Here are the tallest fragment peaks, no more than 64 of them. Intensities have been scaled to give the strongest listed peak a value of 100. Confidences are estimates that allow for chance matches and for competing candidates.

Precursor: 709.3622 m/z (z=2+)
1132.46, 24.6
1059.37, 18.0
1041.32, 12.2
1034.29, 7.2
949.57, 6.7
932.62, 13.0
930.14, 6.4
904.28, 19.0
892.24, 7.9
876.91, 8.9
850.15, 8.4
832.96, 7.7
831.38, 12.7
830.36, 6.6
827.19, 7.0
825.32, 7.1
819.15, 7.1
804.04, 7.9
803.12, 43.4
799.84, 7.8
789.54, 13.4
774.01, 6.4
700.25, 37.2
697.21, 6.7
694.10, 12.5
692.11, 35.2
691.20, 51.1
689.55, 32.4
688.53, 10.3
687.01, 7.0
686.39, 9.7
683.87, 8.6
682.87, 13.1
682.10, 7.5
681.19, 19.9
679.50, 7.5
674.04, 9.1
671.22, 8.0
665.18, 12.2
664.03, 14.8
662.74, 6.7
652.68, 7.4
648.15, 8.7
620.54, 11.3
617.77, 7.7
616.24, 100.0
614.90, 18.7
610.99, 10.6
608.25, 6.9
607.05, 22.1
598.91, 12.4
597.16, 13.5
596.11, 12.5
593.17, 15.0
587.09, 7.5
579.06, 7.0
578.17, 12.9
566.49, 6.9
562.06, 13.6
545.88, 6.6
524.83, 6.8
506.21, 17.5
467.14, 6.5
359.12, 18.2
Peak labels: y10(2+) = 616.24 | y7 = 803.12 | prec-18(2+) = 700.25 | y9 = 1132.46 | y8 = 904.28 | y3 = 359.12 | b9 = 1059.37 | y4 = 506.21 | y5 = 593.17 | b5-18 = 597.16 | b9-18 = 1041.32 | y7 13C = 804.04 | a5 = 587.09 | b7 = 825.32
ID: SVVC[Nethylmaleimide]TPLSFPSR, firm, 99%
Calculated monoisotopic mass: 1416.7071 Da
Precursor mass error: +1.9 ppm
Bond coverage: 7 of 11
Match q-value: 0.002
Taxon: Mus musculus
Measured neutral mass: 1416.710 Da

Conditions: The proteins were cleaved with trypsin. Acquired on Orbitrap Fusion Lumos with CID. Low-resolution MS/MS; allow 0.5 m/z on fragment masses.